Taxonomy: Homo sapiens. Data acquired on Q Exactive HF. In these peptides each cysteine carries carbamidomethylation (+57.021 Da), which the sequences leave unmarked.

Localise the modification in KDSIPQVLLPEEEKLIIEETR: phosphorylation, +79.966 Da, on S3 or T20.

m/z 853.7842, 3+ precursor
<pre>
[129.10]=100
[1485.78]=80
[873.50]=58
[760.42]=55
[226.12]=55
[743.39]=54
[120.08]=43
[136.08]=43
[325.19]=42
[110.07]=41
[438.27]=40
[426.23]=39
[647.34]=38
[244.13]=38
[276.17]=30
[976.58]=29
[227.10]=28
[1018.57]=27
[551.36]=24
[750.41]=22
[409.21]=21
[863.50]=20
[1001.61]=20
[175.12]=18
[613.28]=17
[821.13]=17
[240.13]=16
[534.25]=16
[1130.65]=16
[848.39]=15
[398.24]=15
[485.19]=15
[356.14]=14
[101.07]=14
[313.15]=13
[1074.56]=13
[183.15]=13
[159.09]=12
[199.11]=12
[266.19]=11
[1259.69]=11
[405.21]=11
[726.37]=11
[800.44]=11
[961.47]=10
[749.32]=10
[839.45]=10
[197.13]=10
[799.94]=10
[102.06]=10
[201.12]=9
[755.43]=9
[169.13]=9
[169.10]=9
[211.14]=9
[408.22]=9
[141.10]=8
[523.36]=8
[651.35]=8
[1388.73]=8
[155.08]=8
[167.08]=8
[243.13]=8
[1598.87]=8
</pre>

The ions y6 at 760.42, y7 at 873.50 and y12 at 1485.78 fit S3 and not T20. Position of the modification: S3. Written out: KDS(+79.97)IPQVLLPEEEKLIIEETR.

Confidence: 0.99
Fragment assignments: 1485.78 -> y12; 873.50 -> y7; 760.42 -> y6; 226.12 -> b2-H2O; 743.39 -> y12(2+); 325.19 -> int. PQV; 438.27 -> int. IPQV; 426.23 -> b4-H3PO4; 647.34 -> y5; 244.13 -> b2; 276.17 -> y2; 976.58 -> b9-H3PO4; 227.10 -> b2-NH3; 1018.57 -> y17(2+); 551.36 -> int. PQVLL; 750.41 -> b7-H3PO4; 863.50 -> b8-H3PO4; 1001.61 -> y8; 175.12 -> y1; 613.28 -> int. PEEEK; 821.13 -> precursor-H3PO4(3+); 534.25 -> y4; 1130.65 -> y9; 848.39 -> b7; 485.19 -> int. PEEE; 356.14 -> int. PEE; 101.07 -> imm Q; 313.15 -> b3-H3PO4; 1074.56 -> b9; 183.15 -> int. IP-CO; 1259.69 -> y10; 405.21 -> y3; 726.37 -> int. PEEEKL; 800.44 -> y13(2+) 13C; 961.47 -> b8; 749.32 -> b6; 799.94 -> y13(2+); 102.06 -> imm E; 211.14 -> int. IP; 651.35 -> b6-H3PO4; 1388.73 -> y11; 243.13 -> int. IE; 1598.87 -> y13